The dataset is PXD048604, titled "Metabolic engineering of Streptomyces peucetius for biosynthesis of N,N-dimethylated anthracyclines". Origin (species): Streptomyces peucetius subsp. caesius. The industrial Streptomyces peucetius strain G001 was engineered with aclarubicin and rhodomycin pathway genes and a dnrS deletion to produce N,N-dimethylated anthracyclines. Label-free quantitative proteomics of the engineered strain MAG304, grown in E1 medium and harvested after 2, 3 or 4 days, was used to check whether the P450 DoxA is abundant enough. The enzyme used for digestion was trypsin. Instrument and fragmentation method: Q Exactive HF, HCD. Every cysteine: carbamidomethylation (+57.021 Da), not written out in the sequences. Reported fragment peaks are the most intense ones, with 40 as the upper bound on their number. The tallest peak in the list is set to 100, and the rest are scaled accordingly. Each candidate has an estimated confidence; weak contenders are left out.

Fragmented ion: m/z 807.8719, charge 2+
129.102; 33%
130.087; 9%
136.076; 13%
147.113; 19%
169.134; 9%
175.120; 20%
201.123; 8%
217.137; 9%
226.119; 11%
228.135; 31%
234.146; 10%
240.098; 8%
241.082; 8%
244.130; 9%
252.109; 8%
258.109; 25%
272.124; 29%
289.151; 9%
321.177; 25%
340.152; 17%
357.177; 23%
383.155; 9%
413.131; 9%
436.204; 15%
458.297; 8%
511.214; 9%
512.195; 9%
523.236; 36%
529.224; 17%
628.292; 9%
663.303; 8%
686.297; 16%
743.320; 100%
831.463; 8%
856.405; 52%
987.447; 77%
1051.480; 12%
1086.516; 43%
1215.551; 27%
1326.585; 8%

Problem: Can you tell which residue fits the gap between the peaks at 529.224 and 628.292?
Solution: The gap amounts to 99.068; the matching residue is valine (V) at residue mass 99.068.

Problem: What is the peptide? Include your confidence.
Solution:
  GDVQEVMLGYSDSSK (confidence 0.99)

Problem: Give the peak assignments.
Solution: 147.113 = y1, 234.146 = y2, 321.177 = y3, 436.204 = y4, 523.236 = y5, 686.297 = y6, 743.320 = y7, 856.405 = y8, 987.447 = y9, 1086.516 = y10, 1215.551 = y11, 272.124 = b3, 529.224 = b5, 628.292 = b6, 129.102 = y1-H2O, 130.087 = y1-NH3, 1326.585 = y12-NH3, 663.303 = y12-H2O++, 383.155 = b4-NH3, 511.214 = b5-H2O, 512.195 = b5-NH3, 244.130 = a3, 228.135 = internal-VQ, 240.098 = internal-QE-H2O, 258.109 = internal-QE, 357.177 = internal-VQE, 136.076 = immonium Y

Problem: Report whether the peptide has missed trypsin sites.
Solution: None.